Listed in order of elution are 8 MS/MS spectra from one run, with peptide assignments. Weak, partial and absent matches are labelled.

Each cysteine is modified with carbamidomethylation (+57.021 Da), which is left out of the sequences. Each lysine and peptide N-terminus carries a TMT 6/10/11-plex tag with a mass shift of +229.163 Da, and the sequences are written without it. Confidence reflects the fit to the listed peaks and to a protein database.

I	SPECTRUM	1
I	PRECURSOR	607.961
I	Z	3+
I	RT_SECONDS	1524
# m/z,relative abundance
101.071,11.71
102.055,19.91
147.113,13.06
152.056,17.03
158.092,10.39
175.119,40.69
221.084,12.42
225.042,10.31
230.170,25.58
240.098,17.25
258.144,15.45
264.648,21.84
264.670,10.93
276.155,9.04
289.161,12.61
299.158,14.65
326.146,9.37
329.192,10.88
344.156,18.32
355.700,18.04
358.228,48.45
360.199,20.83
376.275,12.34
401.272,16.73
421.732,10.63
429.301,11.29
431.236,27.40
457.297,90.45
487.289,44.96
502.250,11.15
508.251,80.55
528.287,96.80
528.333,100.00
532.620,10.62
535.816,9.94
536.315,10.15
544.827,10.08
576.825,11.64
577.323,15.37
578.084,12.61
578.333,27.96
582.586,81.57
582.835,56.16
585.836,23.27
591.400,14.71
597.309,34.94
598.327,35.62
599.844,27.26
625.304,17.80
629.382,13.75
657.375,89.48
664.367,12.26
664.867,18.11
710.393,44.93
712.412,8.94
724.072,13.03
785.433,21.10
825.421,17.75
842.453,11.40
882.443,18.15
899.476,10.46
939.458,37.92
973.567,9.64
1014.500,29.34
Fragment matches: y(1)+ at 175.119, y(2)+ at 289.161, y(3)+ at 360.199, y(4)+ at 431.236, y(5)+ at 528.287, y(5)++ at 264.648, b(1)+ at 358.228, b(2)+ at 457.297, b(3)+ at 528.333, b(4)+ at 657.375, b(5)+ at 785.433, b(6)+ at 842.453, b(7)+ at 899.476, b(8)+ at 1014.500, y(1)-NH3+ at 158.092, y(6)-H3PO4+ at 597.309, y(6)-H3PO4++ at 299.158, y(7)-H3PO4+ at 710.393, y(7)-H3PO4++ at 355.700, y(10)-H3PO4+ at 939.458, b(6)-NH3+ at 825.421, b(7)-NH3+ at 882.443, a(2)+ at 429.301, a(4)+ at 629.382, immonium Q at 101.071, immonium E at 102.055, whole tag at 230.170
Potential peptides:
- QVAEQGGDLS[Phospho]PAANR | 0.99

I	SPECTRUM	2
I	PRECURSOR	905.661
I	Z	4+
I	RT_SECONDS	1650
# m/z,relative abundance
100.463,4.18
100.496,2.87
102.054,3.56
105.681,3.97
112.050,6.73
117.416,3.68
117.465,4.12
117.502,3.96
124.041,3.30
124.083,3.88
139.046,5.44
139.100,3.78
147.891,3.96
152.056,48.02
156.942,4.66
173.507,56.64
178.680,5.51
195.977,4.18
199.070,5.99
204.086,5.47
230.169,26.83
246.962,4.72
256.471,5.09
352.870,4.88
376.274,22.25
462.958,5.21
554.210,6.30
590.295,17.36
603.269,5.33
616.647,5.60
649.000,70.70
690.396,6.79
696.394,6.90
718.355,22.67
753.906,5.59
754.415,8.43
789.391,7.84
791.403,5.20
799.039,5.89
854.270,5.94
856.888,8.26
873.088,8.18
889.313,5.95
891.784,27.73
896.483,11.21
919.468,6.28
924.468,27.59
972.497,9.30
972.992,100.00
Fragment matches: y(1)+ at 376.274, y(4)+ at 690.396, y(9)++ at 696.394, y(10)++ at 753.906, y(13)++ at 924.468, y(13)+++ at 616.647, y(14)++ at 972.992, y(14)+++ at 649.000, b(4)+ at 590.295, b(5)+ at 718.355, b(6)+ at 789.391, internal PPEDD at 554.210, immonium E at 102.054, whole tag at 230.169
Potential peptides:
- GSSEQAES[Phospho]DNM[Oxidation]DVPPEDDSKEGAGEQK | 0.90

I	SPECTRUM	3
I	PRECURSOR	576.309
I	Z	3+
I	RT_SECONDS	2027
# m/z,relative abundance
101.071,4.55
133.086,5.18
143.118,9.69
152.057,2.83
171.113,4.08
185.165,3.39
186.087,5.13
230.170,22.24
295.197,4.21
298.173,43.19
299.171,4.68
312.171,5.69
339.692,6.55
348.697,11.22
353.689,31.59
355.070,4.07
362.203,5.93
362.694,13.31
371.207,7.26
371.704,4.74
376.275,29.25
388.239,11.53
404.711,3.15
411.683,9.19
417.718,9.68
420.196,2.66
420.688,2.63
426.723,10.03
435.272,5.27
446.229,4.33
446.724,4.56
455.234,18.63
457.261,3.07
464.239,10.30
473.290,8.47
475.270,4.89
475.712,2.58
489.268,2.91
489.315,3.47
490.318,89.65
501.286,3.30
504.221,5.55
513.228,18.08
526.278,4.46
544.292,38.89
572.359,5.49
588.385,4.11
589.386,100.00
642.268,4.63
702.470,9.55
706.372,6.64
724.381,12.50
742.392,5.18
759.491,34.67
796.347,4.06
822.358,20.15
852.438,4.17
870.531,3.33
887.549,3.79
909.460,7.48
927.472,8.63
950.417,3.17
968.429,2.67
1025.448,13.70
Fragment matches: y(1)+ at 376.275, y(2)+ at 490.318, y(3)+ at 589.386, y(3)++ at 295.197, y(4)+ at 702.470, y(5)+ at 759.491, y(6)+ at 887.549, b(2)+ at 388.239, b(3)+ at 475.270, b(4)+ at 642.268, b(7)+ at 968.429, b(8)+ at 1025.448, y(2)-NH3+ at 473.290, y(3)-NH3+ at 572.359, y(6)-NH3+ at 870.531, b(3)-H2O+ at 457.261, b(4)-H3PO4+ at 544.292, b(6)-H3PO4+ at 742.392, b(6)-H2O+ at 822.358, b(7)-H2O+ at 950.417, b(8)-H3PO4+ at 927.472, internal GI-CO at 143.118, internal GI at 171.113, internal QG at 186.087, internal QGI at 299.171, immonium Q at 101.071, whole tag at 230.170
Potential peptides:
- TGSS[Phospho]PTQGIVNK | 0.98

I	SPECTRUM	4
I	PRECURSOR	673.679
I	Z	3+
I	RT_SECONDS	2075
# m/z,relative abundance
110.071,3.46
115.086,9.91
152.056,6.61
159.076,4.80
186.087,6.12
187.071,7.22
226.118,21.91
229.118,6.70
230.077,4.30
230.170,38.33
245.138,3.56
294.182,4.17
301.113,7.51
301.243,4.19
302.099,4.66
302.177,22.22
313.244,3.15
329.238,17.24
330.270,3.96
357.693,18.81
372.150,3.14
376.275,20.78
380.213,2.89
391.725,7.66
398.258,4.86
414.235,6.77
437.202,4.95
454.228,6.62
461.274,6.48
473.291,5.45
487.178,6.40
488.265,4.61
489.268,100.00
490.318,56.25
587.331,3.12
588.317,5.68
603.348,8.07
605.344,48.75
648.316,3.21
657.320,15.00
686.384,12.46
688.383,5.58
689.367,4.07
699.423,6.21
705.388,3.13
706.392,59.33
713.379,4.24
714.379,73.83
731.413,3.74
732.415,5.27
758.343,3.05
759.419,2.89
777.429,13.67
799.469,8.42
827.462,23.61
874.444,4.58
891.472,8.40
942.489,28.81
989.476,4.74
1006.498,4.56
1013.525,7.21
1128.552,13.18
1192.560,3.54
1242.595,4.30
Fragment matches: y(1)+ at 376.275, y(2)+ at 490.318, y(3)+ at 605.344, y(4)+ at 706.392, y(5)+ at 777.429, y(6)+ at 891.472, y(7)+ at 1006.498, y(9)+ at 1192.560, b(1)+ at 329.238, b(2)+ at 489.268, b(4)+ at 714.379, b(5)+ at 827.462, b(6)+ at 942.489, b(7)+ at 1013.525, b(8)+ at 1128.552, b(9)+ at 1242.595, y(2)-NH3+ at 473.291, y(3)-H2O+ at 587.331, y(3)-NH3+ at 588.317, y(4)-H2O+ at 688.383, y(4)-NH3+ at 689.367, y(5)-H2O+ at 759.419, y(5)-H2O++ at 380.213, y(6)-NH3+ at 874.444, y(7)-NH3+ at 989.476, a(1)+ at 301.243, a(2)+ at 461.274, a(4)+ at 686.384, a(5)+ at 799.469, internal DA-CO at 159.076, internal NA at 186.087, internal DA at 187.071, internal PQ at 226.118, internal ID at 229.118, internal DN at 230.077, internal ADN at 301.113, internal DAD at 302.099, internal ADNA at 372.150, internal PQID at 454.228, whole tag at 230.170
Potential peptides:
- VCPQIDADNATDNK | 0.99

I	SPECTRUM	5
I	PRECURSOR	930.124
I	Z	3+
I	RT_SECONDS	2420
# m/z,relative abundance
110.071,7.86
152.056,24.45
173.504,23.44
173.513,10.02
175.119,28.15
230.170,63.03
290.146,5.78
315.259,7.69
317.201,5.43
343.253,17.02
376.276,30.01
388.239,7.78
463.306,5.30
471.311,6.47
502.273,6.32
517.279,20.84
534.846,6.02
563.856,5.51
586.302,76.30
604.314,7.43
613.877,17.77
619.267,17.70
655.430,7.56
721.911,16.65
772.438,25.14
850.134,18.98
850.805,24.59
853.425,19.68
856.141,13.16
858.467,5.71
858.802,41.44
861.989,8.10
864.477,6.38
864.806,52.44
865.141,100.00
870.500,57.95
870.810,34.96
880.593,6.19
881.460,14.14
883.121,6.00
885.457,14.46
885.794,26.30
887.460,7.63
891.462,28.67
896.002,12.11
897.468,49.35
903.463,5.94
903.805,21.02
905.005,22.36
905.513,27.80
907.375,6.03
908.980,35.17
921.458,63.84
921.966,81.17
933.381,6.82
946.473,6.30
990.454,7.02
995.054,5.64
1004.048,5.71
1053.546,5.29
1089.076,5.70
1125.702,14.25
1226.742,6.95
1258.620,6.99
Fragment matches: y(1)+ at 376.276, y(3)+ at 880.593, y(5)++ at 534.846, y(6)+ at 1125.702, y(7)+ at 1226.742, y(7)++ at 613.877, y(9)++ at 721.911, y(10)++ at 772.438, y(12)++ at 870.500, b(1)+ at 317.201, b(2)+ at 388.239, b(3)+ at 517.279, y(12)-NH3++ at 861.989, y(13)-H3PO4++ at 905.005, y(15)-H3PO4++ at 1004.048, b(4)-H3PO4+ at 586.302, parent-H3PO4+++ at 897.468, whole tag at 230.170, y(13)-H3PO4++ M+1 at 905.513
Potential peptides:
- SAES[Phospho]PTS[Phospho]PVTSETGSTFKK | 0.85
- SAESPT[Phospho]S[Phospho]PVTSETGSTFKK | 0.15
Positional isomers that this scan does not fully resolve.

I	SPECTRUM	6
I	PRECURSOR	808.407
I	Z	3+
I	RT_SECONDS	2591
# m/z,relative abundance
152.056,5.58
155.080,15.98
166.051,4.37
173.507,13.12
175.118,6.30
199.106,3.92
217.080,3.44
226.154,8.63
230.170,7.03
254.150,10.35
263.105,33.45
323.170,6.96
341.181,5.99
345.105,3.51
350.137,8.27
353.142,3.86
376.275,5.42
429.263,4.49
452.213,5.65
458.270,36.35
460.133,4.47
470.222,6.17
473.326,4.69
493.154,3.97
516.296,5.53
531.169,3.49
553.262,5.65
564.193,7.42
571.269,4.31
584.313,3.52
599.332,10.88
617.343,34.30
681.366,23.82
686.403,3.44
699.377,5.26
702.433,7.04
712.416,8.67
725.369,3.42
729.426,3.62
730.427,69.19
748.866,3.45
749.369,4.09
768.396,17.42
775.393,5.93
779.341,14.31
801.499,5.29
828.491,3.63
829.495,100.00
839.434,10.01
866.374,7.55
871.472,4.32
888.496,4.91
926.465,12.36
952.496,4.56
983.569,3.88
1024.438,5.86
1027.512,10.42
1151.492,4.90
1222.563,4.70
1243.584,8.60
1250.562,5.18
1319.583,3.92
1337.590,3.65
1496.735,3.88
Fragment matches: y(1)+ at 175.118, y(4)+ at 458.270, y(7)+ at 779.341, y(8)+ at 866.374, y(10)+ at 1024.438, b(3)+ at 429.263, b(4)+ at 516.296, b(5)+ at 617.343, b(6)+ at 730.427, b(7)+ at 829.495, b(9)+ at 983.569, y(6)-H3PO4+ at 584.313, y(7)-H3PO4+ at 681.366, y(8)-H3PO4+ at 768.396, y(9)-H3PO4+ at 839.434, y(10)-H3PO4+ at 926.465, y(11)-H3PO4+ at 1027.512, y(13)-H3PO4+ at 1243.584, y(16)-H3PO4+ at 1496.735, y(16)-H3PO4++ at 748.866, b(5)-H2O+ at 599.332, b(6)-H2O+ at 712.416, a(6)+ at 702.433, a(7)+ at 801.499, internal PG at 155.080, internal SE at 217.080, internal VPG at 254.150, internal PGVS at 341.181, internal PGVSE at 470.222, internal PGVSET at 571.269, whole tag at 230.170, y(16)-H3PO4++ M+1 at 749.369
Potential peptides:
- GAASTLVPGVSETSASPGS[Phospho]PSVR | 0.98

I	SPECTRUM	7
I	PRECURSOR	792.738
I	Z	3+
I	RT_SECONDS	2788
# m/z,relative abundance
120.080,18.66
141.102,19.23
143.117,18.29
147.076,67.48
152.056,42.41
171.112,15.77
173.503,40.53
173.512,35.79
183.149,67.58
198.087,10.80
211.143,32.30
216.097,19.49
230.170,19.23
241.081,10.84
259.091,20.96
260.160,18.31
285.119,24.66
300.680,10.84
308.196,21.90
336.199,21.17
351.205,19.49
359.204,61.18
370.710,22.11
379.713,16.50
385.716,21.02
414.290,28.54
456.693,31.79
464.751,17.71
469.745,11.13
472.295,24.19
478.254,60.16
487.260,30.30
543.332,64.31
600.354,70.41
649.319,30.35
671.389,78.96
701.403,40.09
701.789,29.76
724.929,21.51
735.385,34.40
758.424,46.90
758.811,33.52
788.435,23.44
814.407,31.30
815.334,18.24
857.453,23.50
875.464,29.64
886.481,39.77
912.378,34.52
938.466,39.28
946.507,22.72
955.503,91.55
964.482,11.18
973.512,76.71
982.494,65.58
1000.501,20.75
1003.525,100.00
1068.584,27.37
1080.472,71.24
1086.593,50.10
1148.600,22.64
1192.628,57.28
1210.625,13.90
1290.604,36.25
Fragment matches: y(3)+ at 359.204, y(7)+ at 815.334, y(8)+ at 912.378, y(8)++ at 456.693, y(10)+ at 1080.472, y(12)+ at 1290.604, b(2)+ at 414.290, b(3)+ at 543.332, b(4)+ at 671.389, b(5)+ at 758.424, b(6)+ at 886.481, b(7)+ at 973.512, b(8)+ at 1086.593, y(8)-H3PO4+ at 814.407, y(10)-H3PO4+ at 982.494, y(12)-H3PO4+ at 1192.628, b(7)-H2O+ at 955.503, b(8)-H2O+ at 1068.584, internal LP-CO at 183.149, internal QS-H2O at 198.087, internal LP at 211.143, internal QS at 216.097, internal PLP at 308.196, whole tag at 230.170
Potential peptides:
- ALEQSQSLPLPAPTSTS[Phospho]PSR | 0.75
- ALEQSQSLPLPAPTS[Phospho]TSPSR | 0.10
- ALEQSQSLPLPAPTST[Phospho]SPSR | 0.05
Positional isomers that this scan does not fully resolve.

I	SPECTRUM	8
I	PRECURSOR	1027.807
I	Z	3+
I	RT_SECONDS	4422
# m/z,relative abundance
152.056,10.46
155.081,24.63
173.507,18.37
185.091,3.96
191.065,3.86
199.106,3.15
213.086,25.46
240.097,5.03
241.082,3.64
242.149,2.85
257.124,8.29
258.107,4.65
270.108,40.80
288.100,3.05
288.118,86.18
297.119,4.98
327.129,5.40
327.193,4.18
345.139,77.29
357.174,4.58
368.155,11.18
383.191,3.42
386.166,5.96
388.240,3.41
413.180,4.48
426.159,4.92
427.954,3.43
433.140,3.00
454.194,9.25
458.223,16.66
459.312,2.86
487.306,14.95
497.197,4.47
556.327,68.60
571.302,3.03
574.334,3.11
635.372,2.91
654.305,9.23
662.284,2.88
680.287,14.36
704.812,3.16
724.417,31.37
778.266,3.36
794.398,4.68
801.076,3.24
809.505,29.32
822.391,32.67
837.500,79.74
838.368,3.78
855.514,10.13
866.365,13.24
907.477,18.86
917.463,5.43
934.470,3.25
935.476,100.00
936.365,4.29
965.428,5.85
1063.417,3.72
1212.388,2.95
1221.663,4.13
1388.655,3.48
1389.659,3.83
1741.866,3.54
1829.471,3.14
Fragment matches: y(2)+ at 191.065, y(3)+ at 288.118, y(4)+ at 345.139, y(5)+ at 458.223, y(6)+ at 571.302, b(2)+ at 388.240, b(3)+ at 487.306, b(4)+ at 654.305, b(6)+ at 822.391, b(7)+ at 935.476, y(3)-H2O+ at 270.108, y(4)-H2O+ at 327.129, b(4)-H3PO4+ at 556.327, b(6)-H3PO4+ at 724.417, b(7)-H3PO4+ at 837.500, b(7)-H2O+ at 917.463, b(11)-H3PO4+ at 1221.663, b(12)-H3PO4+ at 1388.655, a(3)+ at 459.312, a(6)+ at 794.398, a(7)+ at 907.477, internal GP at 155.081, internal PD-CO at 185.091, internal PT at 199.106, internal PD at 213.086, internal QE-H2O at 240.097, internal GAL at 242.149, internal QGA at 257.124, internal QE at 258.107, internal VQE at 357.174, internal QEQ-H2O at 368.155, internal LGPD at 383.191, internal QEQ at 386.166, internal PEW at 413.180, b(12)-H3PO4+ M+1 at 1389.659
Potential peptides:
- GTVS[Phospho]PALPTGES[Phospho]PEWVQEQGALLGPDG | 0.90

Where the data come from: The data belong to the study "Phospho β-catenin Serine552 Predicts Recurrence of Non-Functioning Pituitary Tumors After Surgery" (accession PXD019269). The biological source of the sample is Homo sapiens. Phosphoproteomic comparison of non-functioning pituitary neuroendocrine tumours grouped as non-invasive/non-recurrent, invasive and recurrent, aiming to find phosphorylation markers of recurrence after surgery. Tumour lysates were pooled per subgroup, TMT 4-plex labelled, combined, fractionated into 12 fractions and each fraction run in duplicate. Protease used: trypsin. The fragmentation method was HCD, and the measurements were made on LTQ Orbitrap.